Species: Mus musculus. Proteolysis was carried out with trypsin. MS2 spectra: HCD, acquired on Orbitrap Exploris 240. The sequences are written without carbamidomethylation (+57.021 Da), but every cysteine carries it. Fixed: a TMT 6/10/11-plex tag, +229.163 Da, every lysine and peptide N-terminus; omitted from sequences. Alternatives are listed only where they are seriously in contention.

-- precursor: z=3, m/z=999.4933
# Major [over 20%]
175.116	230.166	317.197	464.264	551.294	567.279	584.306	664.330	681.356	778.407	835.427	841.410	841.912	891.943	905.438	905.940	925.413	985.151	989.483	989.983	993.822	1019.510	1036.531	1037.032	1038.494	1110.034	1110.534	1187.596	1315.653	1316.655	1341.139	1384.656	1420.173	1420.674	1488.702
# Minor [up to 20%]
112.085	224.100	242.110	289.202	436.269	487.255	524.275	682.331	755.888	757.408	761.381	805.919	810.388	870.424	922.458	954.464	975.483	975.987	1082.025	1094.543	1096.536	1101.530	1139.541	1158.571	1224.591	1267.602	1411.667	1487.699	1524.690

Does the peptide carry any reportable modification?
No modification to report.

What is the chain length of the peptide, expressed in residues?
Length: 28 residues.

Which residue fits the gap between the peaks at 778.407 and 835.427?
The residue mass of glycine (G) is 57.021, which matches the gap of 57.020.

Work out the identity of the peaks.
112.085 → imm. R-NH3
175.116 → y1
224.100 → PSG-H2O internal
230.166 → intact tag
242.110 → PSG internal
289.202 → a1
317.197 → b1
436.269 → a2
464.264 → b2
487.255 → y5
551.294 → b3
567.279 → y6-NH3
584.306 → y6
681.356 → y7
682.331 → b4
761.381 → y8-NH3
778.407 → y8
810.388 → b5
835.427 → y9
841.410 → b13 2+
841.912 → b13 2+ M+1
870.424 → y19-NH3 2+
905.438 → b15 2+
905.940 → b15 2+ M+1
922.458 → y10
925.413 → b6
989.483 → b17 2+
993.822 → parent-NH3 3+
1019.510 → y11
1036.531 → y22 2+
1038.494 → b7
1101.530 → b20-NH3 2+
1110.034 → b20 2+
1139.541 → b8
1187.596 → y13
1315.653 → y15
1316.655 → y15 M+1
1411.667 → b27 2+
1487.699 → y17
1488.702 → y17 M+1

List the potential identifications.
SFSMQDLTTIRGDGAPAPSGPPPPGTGR
Assignment confidence: 99%